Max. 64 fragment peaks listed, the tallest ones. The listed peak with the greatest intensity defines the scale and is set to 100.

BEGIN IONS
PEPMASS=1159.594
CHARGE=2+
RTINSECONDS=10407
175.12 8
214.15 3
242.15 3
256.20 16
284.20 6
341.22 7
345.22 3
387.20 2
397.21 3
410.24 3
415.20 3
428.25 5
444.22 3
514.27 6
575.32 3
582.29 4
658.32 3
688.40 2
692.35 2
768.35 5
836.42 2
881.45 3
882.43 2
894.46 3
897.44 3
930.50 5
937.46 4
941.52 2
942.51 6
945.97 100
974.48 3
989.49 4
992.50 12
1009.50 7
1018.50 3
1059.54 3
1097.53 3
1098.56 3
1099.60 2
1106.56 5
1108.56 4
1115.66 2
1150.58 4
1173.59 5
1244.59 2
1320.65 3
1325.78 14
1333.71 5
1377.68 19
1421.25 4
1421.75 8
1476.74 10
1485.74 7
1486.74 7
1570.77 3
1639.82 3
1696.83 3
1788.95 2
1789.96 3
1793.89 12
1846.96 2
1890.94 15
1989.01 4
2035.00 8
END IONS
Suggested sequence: [+57.0215]-LIGSPPGYVGFNEGGQLTEAVR
ID confidence: 0.65
Other possibilities: other 0.35
Matched peaks: y1+ (175.12), int(QL-CO) (214.15), int(QL) (242.15), a2+ (256.20), b2+ (284.20), b3+ (341.22), y3+ (345.22), b4-H2O+ (410.24), int(PPGY) (415.20), b4+ (428.25), int(PPGYV) (514.27), y5+ (575.32), y6+ (688.40), y17++ (897.44), y9+ (930.50), y18-NH3++ (937.46), b9+ (941.52), y18++ (945.97), y19++ (989.49), y20-NH3++ (1009.50), y10+ (1059.54), precursor-H2O++ (1150.58), y11+ (1173.59), y12+ (1320.65), y13+ (1377.68), y14+ (1476.74), y15+ (1639.82), y16+ (1696.83), y17+ (1793.89), y18+ (1890.94), y20+ (2035.00)

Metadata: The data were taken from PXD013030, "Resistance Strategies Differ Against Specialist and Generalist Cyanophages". The proteins underwent trypsin digestion. Fragment spectra were generated by HCD and measured on Q Exactive.